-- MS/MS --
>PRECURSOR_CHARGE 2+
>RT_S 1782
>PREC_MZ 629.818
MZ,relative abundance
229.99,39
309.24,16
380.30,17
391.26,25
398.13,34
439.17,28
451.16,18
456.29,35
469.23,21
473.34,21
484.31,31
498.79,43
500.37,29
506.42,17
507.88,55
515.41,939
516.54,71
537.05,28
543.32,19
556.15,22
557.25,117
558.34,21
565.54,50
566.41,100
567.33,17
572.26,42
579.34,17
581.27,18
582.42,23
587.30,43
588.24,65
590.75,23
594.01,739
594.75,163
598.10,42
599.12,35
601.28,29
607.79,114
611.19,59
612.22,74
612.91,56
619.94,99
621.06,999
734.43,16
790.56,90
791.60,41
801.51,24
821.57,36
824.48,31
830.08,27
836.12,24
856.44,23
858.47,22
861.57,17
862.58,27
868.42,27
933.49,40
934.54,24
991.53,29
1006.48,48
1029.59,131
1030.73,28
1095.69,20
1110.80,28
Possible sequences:
- GATPAASDLQEAK: toss-up
- GATPAASDIQEAK: toss-up
Observed mass: 1257.621 Da
What each peak is under the best match:
* 588.24 = y5
* 790.56 = y7
* 1029.59 = y10
* 515.41 = y10(2+)
* 229.99 = b3
* 398.13 = b5
* 469.23 = b6
* 556.15 = b7
* 557.25 = y11-H2O(2+) or y11-NH3(2+)
* 621.06 = parent-H2O(2+)
* 791.60 = y7 13C
* 1030.73 = y10 13C

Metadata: Protease used: trypsin. These are CID spectra. MS2 resolution: low (0.5 m/z tolerance).